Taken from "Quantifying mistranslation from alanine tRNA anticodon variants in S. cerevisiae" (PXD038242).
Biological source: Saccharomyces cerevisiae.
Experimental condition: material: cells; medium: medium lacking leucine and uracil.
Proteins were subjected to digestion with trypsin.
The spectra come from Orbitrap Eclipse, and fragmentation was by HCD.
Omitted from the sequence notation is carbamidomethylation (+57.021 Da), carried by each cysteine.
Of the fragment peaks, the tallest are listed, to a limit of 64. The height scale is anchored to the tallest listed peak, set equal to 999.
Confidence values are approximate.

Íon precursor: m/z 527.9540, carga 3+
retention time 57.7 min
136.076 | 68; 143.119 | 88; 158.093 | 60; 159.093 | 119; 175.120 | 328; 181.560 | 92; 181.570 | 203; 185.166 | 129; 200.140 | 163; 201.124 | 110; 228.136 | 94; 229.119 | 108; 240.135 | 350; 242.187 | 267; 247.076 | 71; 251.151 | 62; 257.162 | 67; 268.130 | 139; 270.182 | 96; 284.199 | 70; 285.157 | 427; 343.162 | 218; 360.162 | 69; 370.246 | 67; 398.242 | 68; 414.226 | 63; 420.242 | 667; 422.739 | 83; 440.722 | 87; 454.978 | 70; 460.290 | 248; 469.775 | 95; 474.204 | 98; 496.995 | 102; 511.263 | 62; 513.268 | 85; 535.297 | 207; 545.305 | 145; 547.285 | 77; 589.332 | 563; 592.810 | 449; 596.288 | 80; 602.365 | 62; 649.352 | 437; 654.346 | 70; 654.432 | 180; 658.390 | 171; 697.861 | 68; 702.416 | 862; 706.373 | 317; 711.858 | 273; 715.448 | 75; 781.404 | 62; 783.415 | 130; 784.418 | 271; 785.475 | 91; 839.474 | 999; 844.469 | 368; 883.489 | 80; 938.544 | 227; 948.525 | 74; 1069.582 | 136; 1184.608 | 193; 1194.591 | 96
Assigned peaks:
175.12	y1
460.29	y4
589.33	y5
702.42	y6
839.47	y7
420.24	y7^2+
938.54	y8
469.78	y8^2+
1069.58	y9
535.30	y9^2+
1184.61	y10
592.81	y10^2+
649.35	y11^2+
706.37	y12^2+
285.16	b2
398.24	b3
513.27	b4
440.72	b7^2+
158.09	y1-NH3
697.86	y12-NH3^2+
268.13	b2-NH3
143.12	a1
257.16	a2
370.25	a3
200.14	NI-CO internal
201.12	ID-CO internal
228.14	NI internal
229.12	ID internal
247.08	DM internal
251.15	HL internal
343.16	NID internal
360.16	IDM internal
474.20	NIDM internal
Rank 1: K[Acetyl]NIDMVHLESVVR - 99%
Elemental formula: C68H116N20O21S; Precursor error: +3.6 ppm; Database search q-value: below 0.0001; Neutral mass: 1580.840 Da; Residues whose order the peaks leave open: S10-V12